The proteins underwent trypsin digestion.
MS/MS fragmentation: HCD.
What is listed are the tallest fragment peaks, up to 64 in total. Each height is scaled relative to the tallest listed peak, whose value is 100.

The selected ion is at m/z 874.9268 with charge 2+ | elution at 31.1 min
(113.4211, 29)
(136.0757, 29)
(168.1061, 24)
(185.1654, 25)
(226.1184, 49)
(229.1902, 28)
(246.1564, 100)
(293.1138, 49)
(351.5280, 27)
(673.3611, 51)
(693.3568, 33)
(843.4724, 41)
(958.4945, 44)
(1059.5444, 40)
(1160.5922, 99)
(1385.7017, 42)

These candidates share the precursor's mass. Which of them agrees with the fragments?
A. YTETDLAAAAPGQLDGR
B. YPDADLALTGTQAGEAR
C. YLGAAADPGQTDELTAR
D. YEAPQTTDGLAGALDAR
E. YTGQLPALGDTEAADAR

Option D. b and y ions matched to peaks: 0 for A, 1 for B, 1 for C, 9 for D and 1 for E.

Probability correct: 99%
Fragment matches:
y(2) 246.1564
y(12) 1160.5922
y(7) 673.3611
PQ internal 226.1184
b(2) 293.1138
y(10) 958.4945
y(14) 1385.7017
y(9) 843.4724
y(11) 1059.5444
y(14)^2 693.3568
imm Y 136.0757